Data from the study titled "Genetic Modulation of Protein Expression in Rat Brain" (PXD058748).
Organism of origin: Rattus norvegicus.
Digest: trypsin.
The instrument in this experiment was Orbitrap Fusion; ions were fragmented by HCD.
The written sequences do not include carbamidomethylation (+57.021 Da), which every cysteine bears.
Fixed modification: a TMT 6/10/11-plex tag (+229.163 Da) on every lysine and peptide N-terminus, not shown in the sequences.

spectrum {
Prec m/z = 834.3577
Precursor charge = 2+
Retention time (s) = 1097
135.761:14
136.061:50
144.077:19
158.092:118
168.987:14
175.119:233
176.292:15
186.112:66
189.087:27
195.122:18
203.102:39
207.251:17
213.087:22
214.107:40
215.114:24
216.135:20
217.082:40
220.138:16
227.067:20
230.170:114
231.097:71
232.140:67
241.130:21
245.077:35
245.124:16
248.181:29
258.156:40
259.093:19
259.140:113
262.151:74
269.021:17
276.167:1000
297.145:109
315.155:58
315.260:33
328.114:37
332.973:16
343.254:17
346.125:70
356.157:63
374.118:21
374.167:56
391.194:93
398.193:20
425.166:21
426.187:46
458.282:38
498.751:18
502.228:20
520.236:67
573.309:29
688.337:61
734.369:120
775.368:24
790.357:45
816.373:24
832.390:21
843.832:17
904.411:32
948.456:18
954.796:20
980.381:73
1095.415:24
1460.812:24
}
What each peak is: 175.119: y_1 +R; 262.151: y_2 +S; 391.194: y_3 +E; 520.236: y_4 +E; 980.381: y_8; 1095.415: y_9 +D; 343.254: b_1 +L; 458.282: b_2 +D; 573.309: b_3 +D; 688.337: b_4 +D; 775.368: b_5 +S; 904.411: b_6 +E; 158.092: y_1-NH3; 245.124: y_2-NH3; 374.167: y_3-NH3; 502.228: y_4-H2O; 315.260: a_1; 328.114: int SEE-H2O; 346.125: int SEE; 374.118: int EED; 230.170: tag ion
Proposed sequence: LDDDSEEDEESR
Confidence: high
Modified residues: only the fixed ones
Formula: C62[13C]4H103N16[15N]O33
Mass error: -0.0 ppm
Bond coverage: 10 of 11
Protein match: Splicing factor, suppressor of white-apricot homolog (Sfswap, D3ZTQ1)
Residues: 597-608
Organism: Rattus norvegicus
Neutral mass: 1666.701 Da
Residues whose order the peaks leave open: E7-D8